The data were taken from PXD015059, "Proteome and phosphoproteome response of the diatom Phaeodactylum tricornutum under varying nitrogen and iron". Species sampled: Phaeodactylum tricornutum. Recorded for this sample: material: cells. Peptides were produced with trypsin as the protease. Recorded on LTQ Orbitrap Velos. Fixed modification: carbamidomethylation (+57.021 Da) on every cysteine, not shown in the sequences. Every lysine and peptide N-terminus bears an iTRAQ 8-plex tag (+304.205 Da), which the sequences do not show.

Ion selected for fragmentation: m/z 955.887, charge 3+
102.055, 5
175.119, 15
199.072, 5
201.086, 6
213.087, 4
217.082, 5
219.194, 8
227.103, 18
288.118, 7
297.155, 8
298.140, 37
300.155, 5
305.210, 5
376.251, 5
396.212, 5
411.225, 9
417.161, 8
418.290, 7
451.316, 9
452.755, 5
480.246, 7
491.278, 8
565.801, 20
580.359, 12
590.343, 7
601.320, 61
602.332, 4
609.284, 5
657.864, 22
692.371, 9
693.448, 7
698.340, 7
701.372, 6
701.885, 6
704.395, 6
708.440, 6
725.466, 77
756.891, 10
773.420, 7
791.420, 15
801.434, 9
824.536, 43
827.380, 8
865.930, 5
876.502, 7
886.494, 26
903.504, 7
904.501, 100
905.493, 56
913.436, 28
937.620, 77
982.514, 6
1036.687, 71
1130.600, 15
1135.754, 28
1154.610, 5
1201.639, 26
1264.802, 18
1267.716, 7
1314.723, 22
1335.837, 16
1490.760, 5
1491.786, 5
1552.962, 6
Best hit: ADVNSLPQ(deam)ALSEAEVVIVPVLLQR
Certainty: fairly confident
Elemental formula: C121[13C]7H217N32[15N]O40; Calculated mass: 2864.6166 Da; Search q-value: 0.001; Source protein: Protein LOW PSII ACCUMULATION 1, chloroplastic (PHATRDRAFT_46317, B7G0T5); Protein positions: 255-278; Organism: Phaeodactylum tricornutum
Annotated peaks:
175.119 y1
725.466 y6
824.536 y7
937.620 y8
1036.687 y9
1135.754 y10
1264.802 y11
1335.837 y12
376.251 b1
491.278 b2
590.343 b3
704.395 b4
791.420 b5
904.501 b6
1130.600 b8
1201.639 b9
1314.723 b10
708.440 y6-17
886.494 b6-18
199.072 internal SE-18
201.086 internal Q(deam)A
217.082 internal SE
227.103 internal PQ(deam)
288.118 internal SEA
298.140 internal PQ(deam)A
300.155 internal AEV
411.225 internal LPQ(deam)A
417.161 internal SEAE
102.055 imm E